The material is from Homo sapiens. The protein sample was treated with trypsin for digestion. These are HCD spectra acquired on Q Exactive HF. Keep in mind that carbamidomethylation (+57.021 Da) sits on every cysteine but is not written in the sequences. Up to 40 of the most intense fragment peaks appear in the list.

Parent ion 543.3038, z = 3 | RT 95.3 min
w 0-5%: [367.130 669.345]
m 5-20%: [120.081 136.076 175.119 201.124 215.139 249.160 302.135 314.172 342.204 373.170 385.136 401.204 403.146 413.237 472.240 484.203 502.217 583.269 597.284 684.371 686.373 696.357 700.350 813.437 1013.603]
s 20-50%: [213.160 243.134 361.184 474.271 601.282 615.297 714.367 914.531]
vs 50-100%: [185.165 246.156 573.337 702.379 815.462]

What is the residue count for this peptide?
Length: 15 residues.

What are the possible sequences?
VIEASDVVLEVLDAR - 0.99

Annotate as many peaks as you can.
175.12: y1, 246.16: y2, 361.18: y3, 474.27: y4, 573.34: y5, 702.38: y6, 815.46: y7, 914.53: y8, 1013.60: y9, 213.16: b2, 342.20: b3, 413.24: b4, 615.30: b6, 714.37: b7, 813.44: b8, 684.37: y6-H2O, 597.28: b6-H2O, 696.36: b7-H2O, 185.17: a2, 686.37: a7, 215.14: IE-CO internal, 243.13: IE internal, 302.14: SDV internal, 314.17: IEA internal, 373.17: ASDV internal, 401.20: IEAS internal, 403.15: EASD internal

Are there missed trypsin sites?
Count: 0.

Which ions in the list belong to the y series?
y1, y2, y3, y4, y5, y6, y7, y8 and y9.